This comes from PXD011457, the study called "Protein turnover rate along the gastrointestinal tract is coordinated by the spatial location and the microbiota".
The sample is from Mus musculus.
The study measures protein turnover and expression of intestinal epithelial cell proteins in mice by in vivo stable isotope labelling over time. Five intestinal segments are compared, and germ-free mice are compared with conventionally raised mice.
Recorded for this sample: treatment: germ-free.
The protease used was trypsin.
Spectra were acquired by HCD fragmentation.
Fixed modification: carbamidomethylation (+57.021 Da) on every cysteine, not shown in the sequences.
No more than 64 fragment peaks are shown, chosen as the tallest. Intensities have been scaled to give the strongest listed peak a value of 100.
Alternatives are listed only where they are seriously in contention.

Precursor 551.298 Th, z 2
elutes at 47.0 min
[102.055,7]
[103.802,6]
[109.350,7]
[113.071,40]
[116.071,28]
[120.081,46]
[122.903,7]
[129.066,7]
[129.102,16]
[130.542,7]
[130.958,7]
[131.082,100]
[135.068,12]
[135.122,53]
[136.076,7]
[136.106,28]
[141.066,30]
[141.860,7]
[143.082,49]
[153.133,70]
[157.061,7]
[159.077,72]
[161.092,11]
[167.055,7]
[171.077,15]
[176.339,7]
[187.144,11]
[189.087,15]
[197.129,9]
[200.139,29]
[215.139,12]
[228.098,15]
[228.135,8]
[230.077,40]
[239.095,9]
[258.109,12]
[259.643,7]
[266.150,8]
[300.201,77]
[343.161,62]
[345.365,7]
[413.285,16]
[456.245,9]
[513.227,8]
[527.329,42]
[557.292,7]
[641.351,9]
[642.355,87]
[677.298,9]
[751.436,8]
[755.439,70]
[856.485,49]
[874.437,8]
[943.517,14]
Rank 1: ASSTLDNLFK[+6.0201]
Posterior probability: 99%
Other contenders: none
Modifications: a heavy SILAC label on K10 | Chemical formula: C42[13C]6H78N12O17 | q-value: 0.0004 | Taxon: Mus musculus | Measured neutral mass: 1100.581 Da | Order not shown by the fragments: A1-S2
Annotated peaks:
m/z 131.082: a2
m/z 642.355: y5
m/z 300.201: y2
m/z 159.077: b2
m/z 153.133: y1
m/z 755.439: y6
m/z 343.161: LDN internal
m/z 135.122: y1-H2O
m/z 856.485: y7
m/z 120.081: Imm-F
m/z 527.329: y4
m/z 230.077: DN internal
m/z 141.066: b2-H2O
m/z 200.139: NL-CO internal
m/z 136.106: y1-NH3
m/z 413.285: y3
m/z 189.087: ST internal
m/z 228.098: b3-H2O
m/z 171.077: ST-H2O internal
m/z 943.517: y8
m/z 215.139: TL internal
m/z 161.092: ST-CO internal
m/z 187.144: TL-CO internal
m/z 456.245: LDNL internal
m/z 197.129: TL-H2O internal
m/z 228.135: NL internal